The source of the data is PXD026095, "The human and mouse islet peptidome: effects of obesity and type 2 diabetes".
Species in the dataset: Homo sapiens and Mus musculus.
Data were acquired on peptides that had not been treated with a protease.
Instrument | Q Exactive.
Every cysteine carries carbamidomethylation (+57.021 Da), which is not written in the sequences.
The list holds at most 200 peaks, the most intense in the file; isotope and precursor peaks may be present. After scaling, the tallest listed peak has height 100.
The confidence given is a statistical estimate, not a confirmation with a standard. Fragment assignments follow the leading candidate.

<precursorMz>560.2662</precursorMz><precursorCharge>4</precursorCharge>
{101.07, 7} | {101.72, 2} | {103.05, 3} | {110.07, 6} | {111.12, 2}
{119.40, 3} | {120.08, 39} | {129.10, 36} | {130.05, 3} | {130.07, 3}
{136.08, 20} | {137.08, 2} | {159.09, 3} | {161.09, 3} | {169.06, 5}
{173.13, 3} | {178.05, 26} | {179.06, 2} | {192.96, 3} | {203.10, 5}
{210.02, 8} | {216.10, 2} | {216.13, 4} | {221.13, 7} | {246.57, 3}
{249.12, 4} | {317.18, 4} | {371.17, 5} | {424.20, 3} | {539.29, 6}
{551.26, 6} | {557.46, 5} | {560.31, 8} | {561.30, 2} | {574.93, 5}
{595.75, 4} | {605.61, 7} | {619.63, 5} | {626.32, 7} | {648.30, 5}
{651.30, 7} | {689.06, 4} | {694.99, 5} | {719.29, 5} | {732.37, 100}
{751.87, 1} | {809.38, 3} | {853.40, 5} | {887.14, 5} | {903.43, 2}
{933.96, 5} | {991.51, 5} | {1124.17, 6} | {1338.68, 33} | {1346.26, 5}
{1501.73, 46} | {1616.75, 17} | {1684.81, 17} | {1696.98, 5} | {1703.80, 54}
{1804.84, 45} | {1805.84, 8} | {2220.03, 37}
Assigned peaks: 732.37 is y6, 424.20 is y7²⁺, 626.32 is y10²⁺, 1338.68 is y11, 1501.73 is y12, 1616.75 is y13, 1703.80 is y14, 1804.84 is y15, 169.06 is b2-NH3, 101.07 is a1, 216.13 is int SK, 221.13 is int TF-CO, 249.12 is int TF, 120.08 is imm(F), 136.08 is imm(Y), 137.08 is imm(Y)+i, 1805.84 is y15+i
Top hit: QGTFTSDYSKYLDSRRAQD
ID confidence: 99%
Molecular formula: C95H144N28O35 | Calculated monoisotopic mass: 2237.0349 Da | Error: +0.4 ppm | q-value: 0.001 | Precursor neutral mass: 2237.036 Da | Order not fixed by the main ion series: Q1-F4, K10-L12, S14-D19